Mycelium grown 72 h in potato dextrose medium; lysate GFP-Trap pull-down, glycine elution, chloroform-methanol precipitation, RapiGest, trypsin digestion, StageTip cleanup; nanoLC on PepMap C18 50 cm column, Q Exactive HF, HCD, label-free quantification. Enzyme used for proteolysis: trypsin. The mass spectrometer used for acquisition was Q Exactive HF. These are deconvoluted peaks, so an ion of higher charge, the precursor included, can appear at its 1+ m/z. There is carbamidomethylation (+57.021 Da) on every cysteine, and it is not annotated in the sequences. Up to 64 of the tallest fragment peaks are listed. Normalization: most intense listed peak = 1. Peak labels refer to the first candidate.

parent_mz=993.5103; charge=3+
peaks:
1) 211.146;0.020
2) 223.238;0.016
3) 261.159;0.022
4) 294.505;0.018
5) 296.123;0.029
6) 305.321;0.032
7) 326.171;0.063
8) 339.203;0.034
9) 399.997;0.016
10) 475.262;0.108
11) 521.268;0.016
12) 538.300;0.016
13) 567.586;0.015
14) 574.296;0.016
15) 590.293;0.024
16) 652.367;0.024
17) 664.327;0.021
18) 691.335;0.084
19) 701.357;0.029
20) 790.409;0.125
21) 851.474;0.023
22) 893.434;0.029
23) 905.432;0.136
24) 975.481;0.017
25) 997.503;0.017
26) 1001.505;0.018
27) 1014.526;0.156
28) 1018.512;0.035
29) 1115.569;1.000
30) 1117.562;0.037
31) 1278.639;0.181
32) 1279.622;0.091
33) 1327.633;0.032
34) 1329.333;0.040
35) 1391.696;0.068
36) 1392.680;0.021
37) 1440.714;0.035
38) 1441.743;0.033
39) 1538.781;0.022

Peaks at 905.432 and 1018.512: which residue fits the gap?
The gap amounts to 113.080; the matching residue is leucine or isoleucine (L/I) at residue mass 113.084.

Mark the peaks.
- 211.15: internal PL
- 261.16: internal LF
- 326.17: internal PLD
- 339.20: internal PLQ
- 475.26: y(5)
- 538.30: internal PLQAQ
- 590.29: y(6)
- 652.37: b(6)
- 691.34: y(7)
- 701.36: internal PLQAQY
- 790.41: y(8)
- 851.47: b(8)
- 905.43: y(9)
- 997.50: b(9)-NH3
- 1001.51: y(10)-NH3
- 1014.53: b(9)
- 1018.51: y(10)
- 1115.57: y(11)
- 1278.64: y(12)
- 1327.63: b(12)
- 1391.70: y(13)
- 1440.71: b(13)
- 1538.78: y(14)

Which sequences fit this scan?
ALEPLQAQYPDTLFLYPLDVTDASAAR
Match confidence: 99%

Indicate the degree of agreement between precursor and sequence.
Calc. m/z 993.5097, error +0.6 ppm.

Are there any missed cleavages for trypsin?
No site was missed.